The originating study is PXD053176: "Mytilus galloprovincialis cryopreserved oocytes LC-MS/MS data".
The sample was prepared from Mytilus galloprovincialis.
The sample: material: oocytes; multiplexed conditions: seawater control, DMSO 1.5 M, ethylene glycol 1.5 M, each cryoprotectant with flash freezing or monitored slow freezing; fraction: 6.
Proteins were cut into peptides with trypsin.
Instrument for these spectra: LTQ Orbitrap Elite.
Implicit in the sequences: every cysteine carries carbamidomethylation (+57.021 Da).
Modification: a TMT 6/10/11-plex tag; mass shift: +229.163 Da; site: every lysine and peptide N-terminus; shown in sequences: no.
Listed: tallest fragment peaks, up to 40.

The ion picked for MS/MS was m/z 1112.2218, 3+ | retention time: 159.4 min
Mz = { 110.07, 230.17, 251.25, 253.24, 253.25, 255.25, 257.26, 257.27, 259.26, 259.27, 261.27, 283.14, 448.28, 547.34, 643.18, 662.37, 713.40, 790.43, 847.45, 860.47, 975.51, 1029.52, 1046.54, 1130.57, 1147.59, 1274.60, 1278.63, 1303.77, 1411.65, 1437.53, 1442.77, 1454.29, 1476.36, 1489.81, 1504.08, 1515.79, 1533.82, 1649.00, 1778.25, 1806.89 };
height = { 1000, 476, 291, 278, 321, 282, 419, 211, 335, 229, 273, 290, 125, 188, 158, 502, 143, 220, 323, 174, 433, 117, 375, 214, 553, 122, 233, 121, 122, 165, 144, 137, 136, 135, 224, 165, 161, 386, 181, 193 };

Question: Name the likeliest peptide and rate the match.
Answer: AFVDQGQATMHLPANIGDYTDFYSSK - firm

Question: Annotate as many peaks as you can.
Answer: 110.07 Imm-H | 1147.59 b9 | 662.37 b4 | 230.17 cleaved tag | 975.51 b7 | 1046.54 b8 | 847.45 b6 | 283.14 int. PAN | 1278.63 b10 | 790.43 b5 | 1130.57 b9-NH3 | 1806.89 y14 | 547.34 b3 | 860.47 y5 | 713.40 y4 | 448.28 b2 | 1411.65 y10 | 1029.52 b8-NH3

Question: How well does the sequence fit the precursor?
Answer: That is an error of +1.6 ppm, since the calculated m/z is 1112.2200.

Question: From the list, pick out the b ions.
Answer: b2, b3, b4, b5, b6, b7, b8, b9 and b10.

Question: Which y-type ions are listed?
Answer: y4, y5, y10 and y14.

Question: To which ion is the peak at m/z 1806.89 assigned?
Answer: The signal at m/z 1806.89 corresponds to y14, namely the last 14 residues (PANIGDYTDFYSSK), charge 1+.